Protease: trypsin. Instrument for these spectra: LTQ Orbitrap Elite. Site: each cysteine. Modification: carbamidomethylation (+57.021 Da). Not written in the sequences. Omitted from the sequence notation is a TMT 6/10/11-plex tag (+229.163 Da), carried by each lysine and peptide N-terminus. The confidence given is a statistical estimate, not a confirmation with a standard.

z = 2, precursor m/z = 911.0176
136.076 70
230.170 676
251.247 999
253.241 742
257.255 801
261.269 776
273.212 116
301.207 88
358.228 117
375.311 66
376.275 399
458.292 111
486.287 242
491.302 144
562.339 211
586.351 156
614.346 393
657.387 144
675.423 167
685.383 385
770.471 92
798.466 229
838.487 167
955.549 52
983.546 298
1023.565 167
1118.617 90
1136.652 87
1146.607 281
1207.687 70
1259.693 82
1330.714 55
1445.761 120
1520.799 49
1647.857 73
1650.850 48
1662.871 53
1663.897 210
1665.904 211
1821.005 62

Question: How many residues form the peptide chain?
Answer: A total of 13 residues.

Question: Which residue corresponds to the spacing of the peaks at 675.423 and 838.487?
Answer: Gap of 163.064 observed, consistent with residue mass 163.063 for tyrosine (Y).

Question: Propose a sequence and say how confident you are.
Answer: AGQQALNAYLADK (99%)

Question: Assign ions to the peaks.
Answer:
ion	m/z
Y immonium	136.076
whole tag	230.170
a1	273.212
b1	301.207
b2	358.228
y1	376.275
a3	458.292
b3	486.287
y2	491.302
y3	562.339
a4	586.351
b4	614.346
a5	657.387
y4	675.423
b5	685.383
a6	770.471
b6	798.466
y5	838.487
a8	955.549
b8	983.546
y7	1023.565
a9	1118.617
y8	1136.652
b9	1146.607
y9	1207.687
b10	1259.693
b12	1445.761

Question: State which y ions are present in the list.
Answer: y1, y2, y3, y4, y5, y7, y8 and y9.

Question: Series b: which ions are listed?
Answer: b1, b2, b3, b4, b5, b6, b8, b9, b10 and b12.